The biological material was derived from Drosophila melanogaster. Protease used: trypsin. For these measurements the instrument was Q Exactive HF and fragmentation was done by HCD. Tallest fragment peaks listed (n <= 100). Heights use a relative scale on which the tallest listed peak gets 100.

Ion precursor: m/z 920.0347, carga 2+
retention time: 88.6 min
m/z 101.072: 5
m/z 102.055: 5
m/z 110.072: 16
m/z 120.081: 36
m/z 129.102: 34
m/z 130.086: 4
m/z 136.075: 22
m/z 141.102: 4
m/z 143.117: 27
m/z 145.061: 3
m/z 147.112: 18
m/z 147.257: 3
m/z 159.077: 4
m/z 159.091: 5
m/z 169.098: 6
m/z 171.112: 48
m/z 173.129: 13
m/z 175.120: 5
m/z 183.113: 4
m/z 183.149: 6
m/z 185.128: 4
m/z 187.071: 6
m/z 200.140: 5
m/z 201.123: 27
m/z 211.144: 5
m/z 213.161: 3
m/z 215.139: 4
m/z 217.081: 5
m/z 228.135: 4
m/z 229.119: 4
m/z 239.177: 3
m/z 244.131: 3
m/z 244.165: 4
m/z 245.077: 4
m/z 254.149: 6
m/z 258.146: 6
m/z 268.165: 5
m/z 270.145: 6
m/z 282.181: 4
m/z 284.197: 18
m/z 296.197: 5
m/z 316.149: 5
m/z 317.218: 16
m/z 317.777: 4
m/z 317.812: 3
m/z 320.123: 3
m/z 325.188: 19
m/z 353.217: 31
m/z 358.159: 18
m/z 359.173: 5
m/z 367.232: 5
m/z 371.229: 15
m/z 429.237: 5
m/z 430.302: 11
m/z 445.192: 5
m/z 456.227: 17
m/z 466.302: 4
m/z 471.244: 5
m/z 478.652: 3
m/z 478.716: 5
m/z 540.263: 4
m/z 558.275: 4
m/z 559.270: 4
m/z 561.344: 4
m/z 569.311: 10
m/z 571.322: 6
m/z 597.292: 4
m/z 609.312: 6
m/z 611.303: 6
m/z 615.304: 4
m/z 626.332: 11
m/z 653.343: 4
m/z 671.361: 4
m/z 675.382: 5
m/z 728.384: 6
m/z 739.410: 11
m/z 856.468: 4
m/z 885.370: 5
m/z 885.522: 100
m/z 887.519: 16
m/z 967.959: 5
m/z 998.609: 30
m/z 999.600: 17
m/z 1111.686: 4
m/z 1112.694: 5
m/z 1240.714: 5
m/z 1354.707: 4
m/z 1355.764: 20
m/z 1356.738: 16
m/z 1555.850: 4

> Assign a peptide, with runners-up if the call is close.
AVLSLDELLPLNMIGIK
Reliability: 99%
Lower-ranked matches: -

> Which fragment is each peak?
y1 147.112, y3 317.218, y4 430.302, y5 561.344, y6 675.382, y8 885.522, y9 998.609, y10 1111.686, y12 1355.764, b2 171.112, b3 284.197, b4 371.229, b7 728.384, y1-18 129.102, y1-17 130.086, b4-18 353.217, b5-18 466.302, a2 143.117, int(LS-28) 173.129, int(LS-18) 183.113, int(LP-28) 183.149, int(LN-28) 200.140, int(LS) 201.123, int(LP) 211.144, int(VL) 213.161, int(DE-28) 217.081, int(LN) 228.135, int(LD) 229.119, int(DE) 245.077, int(SLD) 316.149, int(PLN) 325.188, int(LDE) 358.159, int(LNM) 359.173, int(LSLD) 429.237, int(SLDE) 445.192, int(PLNM) 456.227, int(LDEL) 471.244, int(PLNMI) 569.311, int(PLNMIG) 626.332, imm(E) 102.055, y10 iso1 1112.694

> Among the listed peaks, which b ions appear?
b2, b3, b4 and b7.